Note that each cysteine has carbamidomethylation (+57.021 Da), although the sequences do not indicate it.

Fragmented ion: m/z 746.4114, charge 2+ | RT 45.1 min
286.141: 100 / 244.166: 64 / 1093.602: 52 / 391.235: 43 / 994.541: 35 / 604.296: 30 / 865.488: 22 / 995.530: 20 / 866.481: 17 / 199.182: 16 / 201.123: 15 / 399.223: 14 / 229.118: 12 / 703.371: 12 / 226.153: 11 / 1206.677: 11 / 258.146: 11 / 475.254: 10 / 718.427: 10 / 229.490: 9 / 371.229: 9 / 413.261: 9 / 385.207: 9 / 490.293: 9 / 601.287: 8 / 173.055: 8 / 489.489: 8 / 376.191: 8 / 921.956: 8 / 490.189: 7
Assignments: 244.17 y2 +PK; 391.24 y3 +F; 490.29 y4 +V; 718.43 y6 +DI; 865.49 y7 +F; 994.54 y8 +E; 1093.60 y9 +V; 1206.68 y10 +I; 173.06 b2 +GD; 286.14 b3 +L; 399.22 b4 +I; 226.15 y2-H2O; 258.15 a3; 371.23 a4; 201.12 internal DL-CO; 229.12 internal DL; 475.25 internal FDIV
Proposed sequence: GDLIVEFDIVFPK 0.99
PTMs: none; Formula: C72H110N14O20; Calculated mass: 1490.8021 Da

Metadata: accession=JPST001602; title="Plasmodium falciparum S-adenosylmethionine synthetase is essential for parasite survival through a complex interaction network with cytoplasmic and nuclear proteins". Conditions of this sample: organism: Plasmodium falciparum; strain: NF54; extract: streptavidin pull-down of biotinylated proteins; method: nanoLC-MS/MS Orbitrap Exploris 480 DDA positive mode. Protease used: trypsin. Which fragmentation method? HCD.